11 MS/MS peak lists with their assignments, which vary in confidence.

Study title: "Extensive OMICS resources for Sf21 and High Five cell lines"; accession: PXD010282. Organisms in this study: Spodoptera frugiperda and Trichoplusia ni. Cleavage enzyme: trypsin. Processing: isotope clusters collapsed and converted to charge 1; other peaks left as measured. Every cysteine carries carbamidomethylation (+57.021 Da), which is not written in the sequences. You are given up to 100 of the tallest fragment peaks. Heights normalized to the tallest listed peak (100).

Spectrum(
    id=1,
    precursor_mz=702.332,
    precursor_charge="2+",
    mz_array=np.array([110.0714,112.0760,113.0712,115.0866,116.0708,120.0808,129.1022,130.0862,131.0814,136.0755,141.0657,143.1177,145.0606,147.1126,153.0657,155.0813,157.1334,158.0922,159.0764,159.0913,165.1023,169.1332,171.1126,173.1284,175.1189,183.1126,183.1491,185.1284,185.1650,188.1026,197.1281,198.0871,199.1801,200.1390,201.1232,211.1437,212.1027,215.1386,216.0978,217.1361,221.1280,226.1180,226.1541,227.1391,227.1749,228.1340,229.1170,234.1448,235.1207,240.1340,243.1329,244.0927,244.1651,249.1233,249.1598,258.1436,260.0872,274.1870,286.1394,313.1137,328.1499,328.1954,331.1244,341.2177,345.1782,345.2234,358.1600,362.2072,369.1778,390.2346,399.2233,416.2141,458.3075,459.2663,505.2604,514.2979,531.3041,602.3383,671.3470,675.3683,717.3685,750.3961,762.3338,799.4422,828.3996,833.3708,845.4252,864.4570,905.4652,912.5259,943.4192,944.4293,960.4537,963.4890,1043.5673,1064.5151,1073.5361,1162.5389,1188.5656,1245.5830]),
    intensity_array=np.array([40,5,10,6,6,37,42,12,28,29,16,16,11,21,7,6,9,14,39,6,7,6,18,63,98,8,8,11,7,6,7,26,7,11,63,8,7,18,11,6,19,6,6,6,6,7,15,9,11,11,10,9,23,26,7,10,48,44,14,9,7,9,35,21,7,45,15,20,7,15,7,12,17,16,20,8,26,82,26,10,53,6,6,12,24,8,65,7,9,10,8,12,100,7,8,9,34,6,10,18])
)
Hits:
* ASGDLDQDAWAVR (firm)
Chemical formula: C59H90N18O22; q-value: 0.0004; Order taken from the database: A1-S2
Fragment ions: y1 = 175.12 | y2 = 274.19 | y3 = 345.22 | y4 = 531.30 | y5 = 602.34 | y6 = 717.37 | y7 = 845.43 | y8 = 960.45 | y9 = 1073.54 | y10 = 1188.57 | y11 = 1245.58 | b2 = 159.08 | b3 = 216.10 | b4 = 331.12 | y1-NH3 = 158.09 | y3-NH3 = 328.20 | y7-NH3 = 828.40 | y8-NH3 = 943.42 | b2-H2O = 141.07 | b3-H2O = 198.09 | b4-H2O = 313.11 | a2 = 131.08 | a3 = 188.10 | int AV-CO = 143.12 | int SG = 145.06 | int AV = 171.11 | int DL-CO = 201.12 | int DL = 229.12 | int DQ = 244.09 | int SGD = 260.09 | int GDL = 286.14 | W immonium = 159.09

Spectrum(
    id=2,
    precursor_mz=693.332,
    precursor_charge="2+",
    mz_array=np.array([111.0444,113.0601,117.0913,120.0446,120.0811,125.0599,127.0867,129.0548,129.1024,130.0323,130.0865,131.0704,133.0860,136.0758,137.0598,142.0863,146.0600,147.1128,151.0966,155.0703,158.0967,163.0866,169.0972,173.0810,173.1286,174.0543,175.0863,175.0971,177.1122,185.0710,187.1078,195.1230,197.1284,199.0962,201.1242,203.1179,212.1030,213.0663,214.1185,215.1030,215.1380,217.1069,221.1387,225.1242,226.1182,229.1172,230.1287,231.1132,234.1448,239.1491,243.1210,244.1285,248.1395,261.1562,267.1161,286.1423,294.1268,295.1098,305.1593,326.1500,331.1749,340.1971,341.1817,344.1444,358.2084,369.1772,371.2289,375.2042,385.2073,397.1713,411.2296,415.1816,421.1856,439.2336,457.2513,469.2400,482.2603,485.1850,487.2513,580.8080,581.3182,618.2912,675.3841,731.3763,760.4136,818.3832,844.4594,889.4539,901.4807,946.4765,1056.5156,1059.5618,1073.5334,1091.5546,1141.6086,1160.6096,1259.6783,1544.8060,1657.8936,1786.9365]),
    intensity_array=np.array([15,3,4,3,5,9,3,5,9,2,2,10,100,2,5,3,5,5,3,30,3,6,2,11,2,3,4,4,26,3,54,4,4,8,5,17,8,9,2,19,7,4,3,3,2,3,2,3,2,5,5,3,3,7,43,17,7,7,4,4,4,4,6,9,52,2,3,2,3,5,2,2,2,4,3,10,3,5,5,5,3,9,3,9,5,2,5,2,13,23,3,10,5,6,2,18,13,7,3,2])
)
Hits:
* M(ox)FW(kyn)GLIMEPNK (good)
Chemical formula: C63H96N14O17S2; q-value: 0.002; Order taken from the database: M1-F2
Fragment ions: y1 = 147.11 | y2 = 261.16 | y3 = 358.21 | y4 = 487.25 | y5 = 618.29 | y6 = 731.38 | y7 = 844.46 | y8 = 901.48 | y9 = 1091.55 | b2 = 295.11 | b3 = 485.19 | y1-H2O = 129.10 | y1-NH3 = 130.09 | y2-NH3 = 244.13 | y3-H2O = 340.20 | y3-NH3 = 341.18 | y4-H2O = 469.24 | b2-CH4SO = 231.11 | b3-CH4SO = 421.19 | a2 = 267.12 | F immonium = 120.08

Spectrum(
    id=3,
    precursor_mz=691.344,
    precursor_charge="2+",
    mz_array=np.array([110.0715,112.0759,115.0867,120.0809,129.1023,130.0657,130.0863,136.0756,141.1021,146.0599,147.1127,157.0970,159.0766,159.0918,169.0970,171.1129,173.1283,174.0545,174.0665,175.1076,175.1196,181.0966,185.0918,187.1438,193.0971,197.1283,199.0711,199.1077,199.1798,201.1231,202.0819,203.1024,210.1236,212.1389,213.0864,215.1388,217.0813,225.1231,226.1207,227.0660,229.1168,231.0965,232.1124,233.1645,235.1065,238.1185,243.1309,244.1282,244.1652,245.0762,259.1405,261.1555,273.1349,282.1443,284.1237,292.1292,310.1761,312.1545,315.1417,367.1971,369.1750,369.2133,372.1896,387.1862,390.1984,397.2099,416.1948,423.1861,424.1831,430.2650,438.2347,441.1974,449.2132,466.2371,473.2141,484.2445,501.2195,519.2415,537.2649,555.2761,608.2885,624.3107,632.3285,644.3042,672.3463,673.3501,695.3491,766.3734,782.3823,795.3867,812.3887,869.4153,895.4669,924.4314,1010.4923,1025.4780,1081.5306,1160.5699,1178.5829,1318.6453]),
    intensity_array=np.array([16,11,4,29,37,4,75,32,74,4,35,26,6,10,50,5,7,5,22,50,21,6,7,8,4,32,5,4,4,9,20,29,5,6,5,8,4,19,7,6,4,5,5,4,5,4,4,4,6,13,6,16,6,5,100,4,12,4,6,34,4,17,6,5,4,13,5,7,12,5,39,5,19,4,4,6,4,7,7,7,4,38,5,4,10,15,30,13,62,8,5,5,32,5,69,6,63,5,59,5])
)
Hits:
* TTPADLSAWAGYK with an M+1 precursor (firm)
Chemical formula: C63H93N15O20; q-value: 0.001; Order taken from the database: none
Fragment ions: y1 = 147.11 | y2 = 310.18 | y3 = 367.20 | y4 = 438.23 | y5 = 624.31 | y6 = 695.35 | y7 = 782.38 | y8 = 895.47 | y9 = 1010.49 | y10 = 1081.53 | y11 = 1178.58 | b2 = 203.10 | y1-H2O = 129.10 | y1-NH3 = 130.09 | y11-H2O = 1160.57 | b2-H2O = 185.09 | b3-H2O = 282.14 | a2 = 175.11 | int PA-CO = 141.10 | int SA = 159.08 | int PA = 169.10 | int TP-CO = 171.11 | int LS-CO = 173.13 | int TP-H2O = 181.10 | int TP = 199.11 | int LS = 201.12 | int DL = 229.12 | int PAD = 284.12 | int AGY = 292.13 | int ADLS = 387.19 | int PADL = 397.21 | int SAWA = 416.19 | int PADLSA = 555.28 | Y immonium = 136.08 | W immonium = 159.09

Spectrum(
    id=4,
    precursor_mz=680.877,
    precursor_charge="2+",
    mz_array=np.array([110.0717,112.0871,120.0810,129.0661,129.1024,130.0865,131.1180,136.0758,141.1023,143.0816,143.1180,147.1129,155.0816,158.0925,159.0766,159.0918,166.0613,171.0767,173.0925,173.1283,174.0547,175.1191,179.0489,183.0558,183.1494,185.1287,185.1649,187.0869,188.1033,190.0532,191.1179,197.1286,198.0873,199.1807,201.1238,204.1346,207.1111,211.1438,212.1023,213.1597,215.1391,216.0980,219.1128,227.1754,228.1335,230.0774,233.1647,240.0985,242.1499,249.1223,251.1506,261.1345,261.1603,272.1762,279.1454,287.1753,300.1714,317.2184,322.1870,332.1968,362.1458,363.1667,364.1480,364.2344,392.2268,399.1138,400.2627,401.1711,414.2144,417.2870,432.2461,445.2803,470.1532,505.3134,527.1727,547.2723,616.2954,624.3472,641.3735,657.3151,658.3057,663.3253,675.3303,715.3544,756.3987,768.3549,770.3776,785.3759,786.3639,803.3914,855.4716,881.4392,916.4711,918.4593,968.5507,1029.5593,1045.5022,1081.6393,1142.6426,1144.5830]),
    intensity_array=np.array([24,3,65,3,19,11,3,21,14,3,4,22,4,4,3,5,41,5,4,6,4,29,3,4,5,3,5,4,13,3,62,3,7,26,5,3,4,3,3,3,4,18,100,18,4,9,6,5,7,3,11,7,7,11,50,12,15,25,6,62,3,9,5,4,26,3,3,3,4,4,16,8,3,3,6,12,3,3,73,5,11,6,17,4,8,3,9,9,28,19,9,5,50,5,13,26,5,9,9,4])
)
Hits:
* AFLLLQQDN(deam)GLK (firm)
Chemical formula: C62H101N15O19; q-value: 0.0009; Protein match: Transportin-3 (LOC118264968, A0A9R0EH09); Position in protein: 732-743; Species: Spodoptera frugiperda; Order taken from the database: A1-F2, G10-L11
Fragment ions: y1 = 147.11 | y3 = 317.22 | y4 = 432.25 | y5 = 547.27 | y6 = 675.33 | y7 = 803.39 | y8 = 916.47 | y9 = 1029.56 | y10 = 1142.64 | b2 = 219.11 | b3 = 332.20 | b4 = 445.28 | y1-H2O = 129.10 | y1-NH3 = 130.09 | y6-H2O = 657.32 | y6-NH3 = 658.31 | y7-H2O = 785.38 | y7-NH3 = 786.36 | a2 = 191.12 | a4 = 417.29 | int LL-CO = 199.18 | int LL = 227.18 | int FL-CO = 233.16 | int LQ = 242.15 | int FL = 261.16 | F immonium = 120.08

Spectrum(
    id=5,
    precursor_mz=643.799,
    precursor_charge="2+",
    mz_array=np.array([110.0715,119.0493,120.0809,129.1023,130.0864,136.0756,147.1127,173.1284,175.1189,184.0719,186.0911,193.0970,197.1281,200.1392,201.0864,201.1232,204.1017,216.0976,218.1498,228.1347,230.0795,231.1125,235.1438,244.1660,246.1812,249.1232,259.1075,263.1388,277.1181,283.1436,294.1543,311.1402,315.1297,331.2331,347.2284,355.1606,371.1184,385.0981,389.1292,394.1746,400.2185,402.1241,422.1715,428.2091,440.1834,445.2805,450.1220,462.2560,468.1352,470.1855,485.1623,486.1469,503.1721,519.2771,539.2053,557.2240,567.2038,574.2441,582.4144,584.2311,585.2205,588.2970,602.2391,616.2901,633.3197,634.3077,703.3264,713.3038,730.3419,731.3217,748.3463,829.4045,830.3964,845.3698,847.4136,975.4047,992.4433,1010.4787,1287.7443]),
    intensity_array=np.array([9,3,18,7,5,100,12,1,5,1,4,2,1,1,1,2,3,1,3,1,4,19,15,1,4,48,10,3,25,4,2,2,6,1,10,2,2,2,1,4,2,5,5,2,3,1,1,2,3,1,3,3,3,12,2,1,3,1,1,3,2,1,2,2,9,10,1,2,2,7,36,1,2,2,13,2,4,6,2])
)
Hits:
* EFYVNN(deam)GDTVK (fair)
* EFYVN(deam)NGDTVK (speculative)
Localization is not certain.
Fragment ions, assuming the first: y1 = 147.11 | y2 = 246.18 | y3 = 347.23 | y4 = 462.26 | y5 = 519.28 | y6 = 634.31 | y7 = 748.35 | y8 = 847.41 | y9 = 1010.48 | b2 = 277.12 | b3 = 440.18 | y1-H2O = 129.10 | y1-NH3 = 130.09 | y6-H2O = 616.29 | y7-H2O = 730.34 | y7-NH3 = 731.32 | y8-H2O = 829.40 | y8-NH3 = 830.40 | b2-H2O = 259.11 | b3-H2O = 422.17 | a2 = 249.12 | int TV-CO = 173.13 | int TV = 201.12 | int YV-CO = 235.14 | int YV = 263.14 | int FY-CO = 283.14 | int FY = 311.14 | int N(deam)GDT = 389.13 | int NN(deam)GD = 402.12 | F immonium = 120.08 | Y immonium = 136.08

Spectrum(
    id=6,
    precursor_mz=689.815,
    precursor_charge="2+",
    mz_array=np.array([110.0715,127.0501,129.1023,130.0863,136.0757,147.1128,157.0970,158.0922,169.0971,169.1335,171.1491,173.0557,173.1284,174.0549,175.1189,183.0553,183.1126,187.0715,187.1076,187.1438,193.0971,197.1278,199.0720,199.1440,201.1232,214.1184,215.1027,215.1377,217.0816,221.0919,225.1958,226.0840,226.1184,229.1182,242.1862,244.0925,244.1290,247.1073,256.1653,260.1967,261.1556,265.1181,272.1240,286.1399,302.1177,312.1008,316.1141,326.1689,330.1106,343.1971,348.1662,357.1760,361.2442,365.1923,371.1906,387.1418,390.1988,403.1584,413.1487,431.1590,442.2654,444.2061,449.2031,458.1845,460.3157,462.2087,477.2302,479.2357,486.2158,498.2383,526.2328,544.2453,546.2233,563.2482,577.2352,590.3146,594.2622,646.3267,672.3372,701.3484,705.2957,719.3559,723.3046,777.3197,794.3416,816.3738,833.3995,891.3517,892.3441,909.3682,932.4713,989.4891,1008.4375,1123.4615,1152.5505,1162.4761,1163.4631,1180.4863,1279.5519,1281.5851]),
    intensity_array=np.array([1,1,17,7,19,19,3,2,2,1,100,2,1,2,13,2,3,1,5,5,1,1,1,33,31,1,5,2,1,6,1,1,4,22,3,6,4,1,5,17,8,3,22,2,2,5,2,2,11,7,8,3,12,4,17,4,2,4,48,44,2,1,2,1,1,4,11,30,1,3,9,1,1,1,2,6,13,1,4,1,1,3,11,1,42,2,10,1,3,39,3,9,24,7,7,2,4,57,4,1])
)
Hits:
* VVGDVDAEDNW(kyn)R (good)
Chemical formula: C57H87N17O23; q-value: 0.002; Protein match: Importin-5 (LOC118262844, A0A2H1V8C6); Position in protein: 274-285; Species: Spodoptera frugiperda; Order taken from the database: none
Fragment ions: y1 = 175.12 | y2 = 365.19 | y3 = 479.24 | y4 = 594.26 | y5 = 723.30 | y6 = 794.34 | y7 = 909.37 | y8 = 1008.44 | y9 = 1123.46 | y10 = 1180.49 | y11 = 1279.55 | b2 = 199.14 | b3 = 256.17 | b4 = 371.19 | y1-NH3 = 158.09 | y2-NH3 = 348.17 | y3-NH3 = 462.21 | y4-NH3 = 577.24 | y5-H2O = 705.30 | y6-NH3 = 777.32 | y7-H2O = 891.35 | y7-NH3 = 892.34 | y10-H2O = 1162.48 | y10-NH3 = 1163.46 | a2 = 171.15 | a4 = 343.20 | int VG-CO = 129.10 | int VG = 157.10 | int GD = 173.06 | int DA = 187.07 | int DV-CO = 187.11 | int DV = 215.10 | int VGD = 272.12 | int VDA = 286.14 | int DAE = 316.11

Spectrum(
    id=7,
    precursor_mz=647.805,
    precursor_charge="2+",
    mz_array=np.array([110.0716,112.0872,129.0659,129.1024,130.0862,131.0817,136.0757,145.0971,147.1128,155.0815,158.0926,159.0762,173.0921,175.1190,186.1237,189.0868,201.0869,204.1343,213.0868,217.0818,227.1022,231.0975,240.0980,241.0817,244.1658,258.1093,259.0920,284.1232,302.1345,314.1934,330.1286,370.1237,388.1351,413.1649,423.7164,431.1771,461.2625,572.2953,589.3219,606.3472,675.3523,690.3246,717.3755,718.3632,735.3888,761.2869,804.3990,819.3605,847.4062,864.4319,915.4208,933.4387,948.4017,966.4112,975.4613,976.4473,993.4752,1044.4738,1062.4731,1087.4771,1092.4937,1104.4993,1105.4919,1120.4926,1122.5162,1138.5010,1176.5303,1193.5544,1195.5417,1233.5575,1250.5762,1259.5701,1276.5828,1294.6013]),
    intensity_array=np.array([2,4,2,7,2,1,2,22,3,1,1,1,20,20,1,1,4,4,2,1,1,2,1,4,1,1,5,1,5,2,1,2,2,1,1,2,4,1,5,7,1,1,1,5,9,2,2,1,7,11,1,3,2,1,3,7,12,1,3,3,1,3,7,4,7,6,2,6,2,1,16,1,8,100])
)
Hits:
* TAEEEEQFRR (firm)
Chemical formula: C53H83N17O21; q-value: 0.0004; Order taken from the database: Q7-R9
Fragment ions: y1 = 175.12 | y4 = 606.35 | y5 = 735.39 | y6 = 864.43 | y7 = 993.48 | y8 = 1122.52 | y9 = 1193.55 | b2 = 173.09 | b3 = 302.13 | b4 = 431.18 | b9 = 1120.49 | y1-NH3 = 158.09 | y2-NH3 = 314.19 | y3-NH3 = 461.26 | y4-NH3 = 589.32 | y5-H2O = 717.38 | y5-NH3 = 718.36 | y6-NH3 = 847.41 | y6-H2O++ = 423.72 | y7-H2O = 975.46 | y7-NH3 = 976.45 | y8-H2O = 1104.50 | y8-NH3 = 1105.49 | y9-NH3 = 1176.53 | b2-H2O = 155.08 | b3-H2O = 284.12 | b4-H2O = 413.16 | a2 = 145.10 | a9 = 1092.49 | p = 1294.60 | int AE = 201.09 | int EE-CO = 231.10 | int EQ-H2O = 240.10 | int EE-H2O = 241.08 | int EQ = 258.11 | int EE = 259.09 | int AEE = 330.13 | int EEE-H2O = 370.12 | int EEE = 388.14 | R-NH3 immonium = 112.09

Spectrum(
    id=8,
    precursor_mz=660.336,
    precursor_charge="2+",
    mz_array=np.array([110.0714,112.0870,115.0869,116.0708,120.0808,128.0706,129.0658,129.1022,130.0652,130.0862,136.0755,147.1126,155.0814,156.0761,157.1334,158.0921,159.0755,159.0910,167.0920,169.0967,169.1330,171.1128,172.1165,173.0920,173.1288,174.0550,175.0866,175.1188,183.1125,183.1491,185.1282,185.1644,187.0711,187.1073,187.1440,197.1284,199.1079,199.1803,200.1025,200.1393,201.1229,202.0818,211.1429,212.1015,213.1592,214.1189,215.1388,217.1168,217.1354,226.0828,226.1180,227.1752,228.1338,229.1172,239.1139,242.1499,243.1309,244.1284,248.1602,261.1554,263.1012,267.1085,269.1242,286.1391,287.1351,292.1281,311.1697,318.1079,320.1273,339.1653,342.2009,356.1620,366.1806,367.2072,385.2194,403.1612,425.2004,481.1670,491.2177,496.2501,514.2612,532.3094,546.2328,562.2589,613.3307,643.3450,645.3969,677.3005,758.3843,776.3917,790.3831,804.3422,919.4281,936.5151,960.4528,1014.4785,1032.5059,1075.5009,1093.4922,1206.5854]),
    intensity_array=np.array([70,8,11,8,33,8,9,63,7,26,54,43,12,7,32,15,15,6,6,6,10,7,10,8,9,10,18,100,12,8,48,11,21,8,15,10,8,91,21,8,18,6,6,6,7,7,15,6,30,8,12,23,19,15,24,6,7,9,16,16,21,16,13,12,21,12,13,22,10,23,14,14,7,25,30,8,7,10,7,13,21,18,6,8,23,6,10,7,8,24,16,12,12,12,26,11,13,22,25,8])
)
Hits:
* ILDW(ox)YVEHTK (good)
Chemical formula: C62H90N14O18; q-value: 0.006; Order taken from the database: none
Fragment ions: y1 = 147.11 | y2 = 248.16 | y3 = 385.22 | y4 = 514.26 | y5 = 613.33 | y6 = 776.39 | y8 = 1093.49 | y9 = 1206.59 | b2 = 227.18 | b3 = 342.20 | y1-H2O = 129.10 | y1-NH3 = 130.09 | y3-H2O = 367.21 | y4-H2O = 496.25 | y6-H2O = 758.38 | y7-H2O = 960.45 | a2 = 199.18 | H immonium = 110.07 | Y immonium = 136.08 | W immonium = 159.09

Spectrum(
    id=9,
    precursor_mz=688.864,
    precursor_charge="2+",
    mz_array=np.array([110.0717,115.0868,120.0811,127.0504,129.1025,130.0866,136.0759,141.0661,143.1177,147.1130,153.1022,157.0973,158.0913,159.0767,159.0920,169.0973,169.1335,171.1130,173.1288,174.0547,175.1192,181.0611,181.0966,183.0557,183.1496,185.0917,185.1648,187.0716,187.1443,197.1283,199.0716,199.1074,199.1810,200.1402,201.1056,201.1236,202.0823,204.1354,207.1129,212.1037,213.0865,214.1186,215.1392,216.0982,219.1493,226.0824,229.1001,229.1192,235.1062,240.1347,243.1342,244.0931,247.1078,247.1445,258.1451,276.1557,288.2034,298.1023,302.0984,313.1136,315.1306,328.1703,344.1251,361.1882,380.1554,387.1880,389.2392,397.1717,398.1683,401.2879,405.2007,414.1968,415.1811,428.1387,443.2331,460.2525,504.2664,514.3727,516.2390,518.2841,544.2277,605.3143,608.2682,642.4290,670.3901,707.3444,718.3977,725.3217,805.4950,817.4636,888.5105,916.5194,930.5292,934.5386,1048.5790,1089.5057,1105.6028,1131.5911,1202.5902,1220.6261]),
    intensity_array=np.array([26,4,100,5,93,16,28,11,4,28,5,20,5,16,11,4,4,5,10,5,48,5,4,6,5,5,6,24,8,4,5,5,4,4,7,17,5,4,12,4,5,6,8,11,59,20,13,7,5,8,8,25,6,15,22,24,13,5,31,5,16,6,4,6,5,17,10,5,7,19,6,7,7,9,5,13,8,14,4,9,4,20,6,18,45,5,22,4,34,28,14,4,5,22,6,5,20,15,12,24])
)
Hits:
* GVN(deam)GNEYQILLR (firm)
Chemical formula: C60H97N17O20; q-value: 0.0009; Protein match: Large ribosomal subunit protein mL51 (LOC118262605, A0A2H1WG06); Position in protein: 102-113; Species: Spodoptera frugiperda; Order taken from the database: G1-V2
Fragment ions: y1 = 175.12 | y2 = 288.20 | y3 = 401.29 | y4 = 514.37 | y5 = 642.43 | y6 = 805.50 | y7 = 934.54 | y8 = 1048.58 | y9 = 1105.60 | y10 = 1220.63 | b2 = 157.10 | y1-NH3 = 158.09 | y7-H2O = 916.52 | a2 = 129.10 | Y immonium = 136.08

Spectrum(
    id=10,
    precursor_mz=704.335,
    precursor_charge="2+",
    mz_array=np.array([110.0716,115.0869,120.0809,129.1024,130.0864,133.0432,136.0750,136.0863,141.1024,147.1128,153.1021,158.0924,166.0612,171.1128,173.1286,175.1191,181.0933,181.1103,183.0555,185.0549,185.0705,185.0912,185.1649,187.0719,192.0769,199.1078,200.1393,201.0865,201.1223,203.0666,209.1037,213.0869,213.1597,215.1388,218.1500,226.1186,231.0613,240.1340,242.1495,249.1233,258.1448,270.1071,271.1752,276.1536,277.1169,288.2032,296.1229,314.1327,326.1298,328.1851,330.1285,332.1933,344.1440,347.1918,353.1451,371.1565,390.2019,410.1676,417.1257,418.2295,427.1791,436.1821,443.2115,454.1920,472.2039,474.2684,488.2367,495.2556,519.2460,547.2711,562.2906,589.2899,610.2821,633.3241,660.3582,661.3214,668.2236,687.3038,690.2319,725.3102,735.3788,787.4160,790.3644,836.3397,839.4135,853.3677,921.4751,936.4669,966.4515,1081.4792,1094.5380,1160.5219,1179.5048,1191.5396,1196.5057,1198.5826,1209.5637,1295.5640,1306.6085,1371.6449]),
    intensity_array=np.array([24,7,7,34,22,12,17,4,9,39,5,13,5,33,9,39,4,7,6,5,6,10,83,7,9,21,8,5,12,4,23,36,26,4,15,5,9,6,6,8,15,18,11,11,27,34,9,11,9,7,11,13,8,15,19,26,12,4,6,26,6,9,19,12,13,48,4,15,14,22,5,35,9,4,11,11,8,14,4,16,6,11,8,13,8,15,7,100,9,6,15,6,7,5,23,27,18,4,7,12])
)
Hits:
* TPDGTP(ox)YIEAAEK (speculative)
* TPDGTP(ox)YLEAAEK (speculative)
Leucine and isoleucine cannot be told apart here.
Fragment ions, assuming the first: y1 = 147.11 | y2 = 276.15 | y3 = 347.19 | y4 = 418.23 | y5 = 547.27 | y6 = 660.36 | y8 = 936.47 | y10 = 1094.54 | y11 = 1209.56 | y12 = 1306.61 | b2 = 199.11 | b3 = 314.13 | b4 = 371.16 | b5 = 472.20 | y1-H2O = 129.10 | y1-NH3 = 130.09 | y2-H2O = 258.14 | b3-H2O = 296.12 | b4-H2O = 353.15 | b5-H2O = 454.19 | a2 = 171.11 | int PDG = 270.11 | int P(ox)YI = 390.20 | int P(ox)YIE = 519.25 | int P(ox)YIEAA = 661.32 | Y immonium = 136.08

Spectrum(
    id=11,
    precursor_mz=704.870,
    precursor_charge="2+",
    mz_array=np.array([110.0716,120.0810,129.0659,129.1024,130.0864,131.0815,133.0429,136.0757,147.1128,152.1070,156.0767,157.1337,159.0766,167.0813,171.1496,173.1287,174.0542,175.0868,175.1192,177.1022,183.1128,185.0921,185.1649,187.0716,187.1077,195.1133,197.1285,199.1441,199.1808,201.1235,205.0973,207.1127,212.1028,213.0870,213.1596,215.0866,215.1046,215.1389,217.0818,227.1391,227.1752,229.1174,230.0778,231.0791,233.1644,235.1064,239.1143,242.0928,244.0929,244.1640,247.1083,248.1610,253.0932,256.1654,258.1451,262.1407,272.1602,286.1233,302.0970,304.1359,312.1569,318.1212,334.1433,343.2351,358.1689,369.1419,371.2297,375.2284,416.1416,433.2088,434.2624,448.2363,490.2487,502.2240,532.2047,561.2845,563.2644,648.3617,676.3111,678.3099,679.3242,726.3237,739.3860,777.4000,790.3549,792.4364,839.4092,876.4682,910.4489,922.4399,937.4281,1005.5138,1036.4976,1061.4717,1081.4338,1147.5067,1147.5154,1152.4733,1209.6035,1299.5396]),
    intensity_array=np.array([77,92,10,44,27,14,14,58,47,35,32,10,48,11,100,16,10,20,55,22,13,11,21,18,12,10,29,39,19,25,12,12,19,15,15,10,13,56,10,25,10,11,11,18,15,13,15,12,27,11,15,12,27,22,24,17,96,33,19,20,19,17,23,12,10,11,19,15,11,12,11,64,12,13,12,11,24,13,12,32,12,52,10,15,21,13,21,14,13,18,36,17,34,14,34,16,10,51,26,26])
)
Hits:
* VVGFEVETVSVDK with an M+1 precursor (good)
Chemical formula: C63H102N14O22; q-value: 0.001; Protein match: Transmembrane 9 superfamily member (LOC118273184, A0A2H1WXU4); Position in protein: 189-201; Species: Spodoptera frugiperda; Order taken from the database: T8-V9, S10-V11
Fragment ions: y1 = 147.11 | y2 = 262.14 | y4 = 448.24 | y6 = 648.36 | y7 = 777.40 | y8 = 876.47 | y9 = 1005.51 | y11 = 1209.60 | b2 = 199.14 | b3 = 256.17 | y1-H2O = 129.10 | y1-NH3 = 130.09 | a2 = 171.15 | int VGFE = 433.21 | F immonium = 120.08